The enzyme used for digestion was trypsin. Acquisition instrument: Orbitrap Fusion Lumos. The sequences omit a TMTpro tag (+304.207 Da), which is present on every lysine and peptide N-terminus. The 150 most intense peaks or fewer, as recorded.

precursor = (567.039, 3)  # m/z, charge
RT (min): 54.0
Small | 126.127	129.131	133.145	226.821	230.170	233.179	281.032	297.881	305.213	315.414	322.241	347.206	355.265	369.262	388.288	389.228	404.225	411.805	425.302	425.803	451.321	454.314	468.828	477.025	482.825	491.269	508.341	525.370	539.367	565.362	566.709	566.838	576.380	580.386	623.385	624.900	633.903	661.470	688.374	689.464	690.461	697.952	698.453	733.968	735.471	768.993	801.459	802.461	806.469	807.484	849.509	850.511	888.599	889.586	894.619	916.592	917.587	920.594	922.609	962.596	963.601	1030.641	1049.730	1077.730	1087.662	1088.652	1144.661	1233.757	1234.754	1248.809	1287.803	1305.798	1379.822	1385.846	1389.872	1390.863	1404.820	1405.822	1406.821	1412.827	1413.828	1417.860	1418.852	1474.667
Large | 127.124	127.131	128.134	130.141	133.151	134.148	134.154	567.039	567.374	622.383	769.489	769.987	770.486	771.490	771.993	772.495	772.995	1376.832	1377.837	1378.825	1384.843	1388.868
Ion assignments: 451.321 y1 +K; 508.341 y2 +G; 565.362 y3 +G; 622.383 y4 +G; 735.471 y5 +L; 849.509 y7 +GG; 962.596 y8 +L; 369.262 b1++ +K; 425.803 b2++ +L; 454.314 b3++ +G; 482.825 b4++ +G; 1077.730 b5 +L; 539.367 b5++; 624.900 b8++ +GGG; 1049.730 a5; 567.039 parent+++; 305.213 tag ion; 126.127 reporter ion; 127.124 reporter ion; 127.131 reporter ion; 128.134 reporter ion; 129.131 reporter ion; 130.141 reporter ion; 133.145 reporter ion; 133.151 reporter ion; 134.148 reporter ion; 134.154 reporter ion; 567.374 parent+++ M+1; 623.385 y4 M+1; 850.511 y7 M+1; 963.601 y8 M+1
Likeliest peptide: KLGGLGGGK
ID confidence: 99%
Alternatives: none in contention
Calculated mass: 1698.0974 Da | Explained intensity: 54% | Cleavages seen: 8 of 8 | Order taken from the database: none